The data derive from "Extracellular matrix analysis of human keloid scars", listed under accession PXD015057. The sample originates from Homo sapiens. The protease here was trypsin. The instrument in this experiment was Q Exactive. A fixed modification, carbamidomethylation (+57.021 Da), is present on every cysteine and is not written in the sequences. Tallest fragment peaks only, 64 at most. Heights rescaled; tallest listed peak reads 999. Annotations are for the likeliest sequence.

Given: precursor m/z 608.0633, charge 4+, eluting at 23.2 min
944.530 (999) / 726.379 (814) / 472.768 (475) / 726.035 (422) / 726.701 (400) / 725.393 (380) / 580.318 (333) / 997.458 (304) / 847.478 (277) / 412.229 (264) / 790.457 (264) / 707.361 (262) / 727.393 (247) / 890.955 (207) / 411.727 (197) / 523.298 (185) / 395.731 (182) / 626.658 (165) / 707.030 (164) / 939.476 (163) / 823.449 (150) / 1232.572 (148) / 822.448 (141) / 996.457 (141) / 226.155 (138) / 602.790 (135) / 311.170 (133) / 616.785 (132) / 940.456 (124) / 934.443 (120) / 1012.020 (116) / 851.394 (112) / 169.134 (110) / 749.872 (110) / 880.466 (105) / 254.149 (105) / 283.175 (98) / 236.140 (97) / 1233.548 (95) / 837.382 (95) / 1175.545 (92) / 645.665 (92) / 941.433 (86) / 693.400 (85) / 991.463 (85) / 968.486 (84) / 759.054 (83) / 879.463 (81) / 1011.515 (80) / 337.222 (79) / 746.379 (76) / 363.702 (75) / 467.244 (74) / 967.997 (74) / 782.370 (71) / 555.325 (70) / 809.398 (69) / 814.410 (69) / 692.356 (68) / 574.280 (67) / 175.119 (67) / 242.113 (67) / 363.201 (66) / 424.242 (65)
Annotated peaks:
- y1, 175.12
- a3, 226.16
- b3-18, 236.14
- internal-GPS, 242.11
- b3, 254.15
- a4, 283.18
- b4, 311.17
- y8^2, 395.73
- y9^2, 424.24
- y10^2, 472.77
- y5, 523.30
- y6, 580.32
- y20^3, 626.66
- y21^3, 645.67
- y15^2, 692.36
- y7, 693.40
- y23^3, 707.03
- y23^3+i, 707.36
- y24^3, 726.04
- b9, 746.38
- y16^2, 749.87
- y25^3, 759.05
- y8, 790.46
- y9, 847.48
- y19^2, 890.96
- y20^2, 939.48
- y10, 944.53
- y21^2, 968.00
- y22^2, 1011.52
- y22^2+i, 1012.02
Peptide matches:
1. GPVGPSGPPGKDGTSGHPGPIGPPGPR: confident
Elemental formula: C106H165N33O33; Calculated mass: 2428.2248 Da; Mass error: -0.3 ppm; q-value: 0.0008; Neutral mass: 2428.224 Da; Stretches of unproven order: G1-P2, G10-K11, G13-H17, P23-P26